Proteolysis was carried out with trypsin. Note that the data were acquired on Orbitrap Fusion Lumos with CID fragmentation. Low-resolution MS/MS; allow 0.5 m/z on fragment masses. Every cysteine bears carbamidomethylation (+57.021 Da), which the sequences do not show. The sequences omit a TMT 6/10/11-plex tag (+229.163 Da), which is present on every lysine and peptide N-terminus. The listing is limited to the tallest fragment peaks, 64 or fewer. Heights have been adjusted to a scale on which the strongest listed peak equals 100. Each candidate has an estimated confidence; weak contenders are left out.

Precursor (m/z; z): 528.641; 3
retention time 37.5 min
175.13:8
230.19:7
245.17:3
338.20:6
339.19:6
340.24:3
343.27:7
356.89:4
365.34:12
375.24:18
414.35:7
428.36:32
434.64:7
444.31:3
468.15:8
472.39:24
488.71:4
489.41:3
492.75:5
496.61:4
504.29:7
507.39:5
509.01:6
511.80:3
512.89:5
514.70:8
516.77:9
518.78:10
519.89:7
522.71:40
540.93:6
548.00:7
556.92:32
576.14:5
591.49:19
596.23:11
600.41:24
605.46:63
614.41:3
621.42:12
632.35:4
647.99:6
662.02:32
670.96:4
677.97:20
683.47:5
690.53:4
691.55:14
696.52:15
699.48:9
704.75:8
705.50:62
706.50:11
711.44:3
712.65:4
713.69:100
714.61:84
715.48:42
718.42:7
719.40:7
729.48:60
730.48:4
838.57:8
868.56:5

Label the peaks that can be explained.
175.13	y1
375.24	y3
504.29	y4
632.35	y5
729.48	y6
365.34	y6(2+)
556.92	y9(2+)
621.42	y10(2+)
343.27	b1
472.39	b2
600.41	b3
699.48	b4
428.36	b5(2+)
540.93	b7(2+)
605.46	b8(2+)
662.02	b9(2+)
705.50	b10(2+)
245.17	y2-NH3
614.41	y5-H2O
711.44	y6-H2O
838.57	b5-NH3
696.52	b10-H2O(2+)
444.31	a2
522.71	prec-H2O(3+)
730.48	y6+i

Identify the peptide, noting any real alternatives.
#1 LEQVRPQELSR: 0.99

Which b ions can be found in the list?
b1, b2, b3, b4, b5, b7, b8, b9 and b10.

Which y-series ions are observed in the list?
y1, y3, y4, y5, y6, y9 and y10.

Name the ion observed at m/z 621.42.
You are looking at y10(2+) at m/z 621.42, which corresponds to the last 10 residues (EQVRPQELSR), charge 2+.